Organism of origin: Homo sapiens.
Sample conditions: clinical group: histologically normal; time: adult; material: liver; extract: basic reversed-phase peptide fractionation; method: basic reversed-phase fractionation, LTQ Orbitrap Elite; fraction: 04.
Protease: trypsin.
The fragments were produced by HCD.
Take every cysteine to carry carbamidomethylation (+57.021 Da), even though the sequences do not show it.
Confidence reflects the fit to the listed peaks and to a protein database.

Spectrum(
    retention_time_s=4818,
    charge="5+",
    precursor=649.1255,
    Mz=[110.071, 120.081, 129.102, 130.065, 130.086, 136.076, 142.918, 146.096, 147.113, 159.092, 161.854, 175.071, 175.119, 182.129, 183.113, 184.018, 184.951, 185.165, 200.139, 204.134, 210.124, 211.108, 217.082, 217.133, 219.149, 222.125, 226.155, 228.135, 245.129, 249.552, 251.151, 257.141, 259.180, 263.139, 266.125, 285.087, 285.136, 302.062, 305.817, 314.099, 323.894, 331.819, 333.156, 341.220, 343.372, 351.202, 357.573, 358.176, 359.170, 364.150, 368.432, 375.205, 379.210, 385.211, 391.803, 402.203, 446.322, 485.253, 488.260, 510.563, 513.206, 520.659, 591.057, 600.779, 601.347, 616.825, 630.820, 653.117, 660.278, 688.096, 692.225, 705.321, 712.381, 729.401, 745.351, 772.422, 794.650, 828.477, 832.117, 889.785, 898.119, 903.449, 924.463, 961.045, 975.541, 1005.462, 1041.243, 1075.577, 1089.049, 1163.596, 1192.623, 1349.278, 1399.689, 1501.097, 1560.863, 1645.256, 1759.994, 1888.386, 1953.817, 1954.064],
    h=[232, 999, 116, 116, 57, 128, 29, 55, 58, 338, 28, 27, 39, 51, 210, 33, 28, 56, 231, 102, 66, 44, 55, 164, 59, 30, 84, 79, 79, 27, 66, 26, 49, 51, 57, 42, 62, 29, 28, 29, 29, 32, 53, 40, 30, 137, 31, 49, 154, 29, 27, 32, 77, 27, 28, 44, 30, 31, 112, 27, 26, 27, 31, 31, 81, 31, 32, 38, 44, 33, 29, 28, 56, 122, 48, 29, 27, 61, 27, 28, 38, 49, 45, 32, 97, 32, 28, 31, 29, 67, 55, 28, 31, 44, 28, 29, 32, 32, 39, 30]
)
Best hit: QVFGQTTIHQHIPFNWDSEFVQLHFGK at M+1
Assignment confidence: highly likely, 90%
Monoisotopic mass: 3239.5941 Da
Matched intensity: 60%
Protein match: Electrogenic aspartate/glutamate antiporter SLC25A13, mitochondrial (SLC25A13, Q9UJS0)
Residues: 114-140
Protein's organism: Homo sapiens
Neutral mass: 3240.591 Da (M+1 peak)
Stretches of unproven order: Q1-V2, G4-E19
Fragment ions: 147.11 y1+, 204.13 y2+, 351.20 y3+, 488.26 y4+, 601.35 y5+, 729.40 y6+, 828.48 y7+, 975.54 y8+, 228.14 b2+, 375.21 b3+, 129.10 y1-H2O+, 130.09 y1-NH3+, 712.38 y6-NH3+, 210.12 b2-H2O+, 211.11 b2-NH3+, 358.18 b3-NH3+, 745.35 b7-NH3+, 200.14 a2+, 217.08 internal SE, 217.13 internal PF-CO, 245.13 internal PF, 251.15 internal IH, 257.14 internal HF-CO, 266.13 internal HQ, 285.14 internal HF, 333.16 internal FGQ, 341.22 internal VQL, 359.17 internal PFN, 364.15 internal SEF, 379.21 internal IHQ, 660.28 internal PFNWD, 110.07 H immonium, 120.08 F immonium, 159.09 W immonium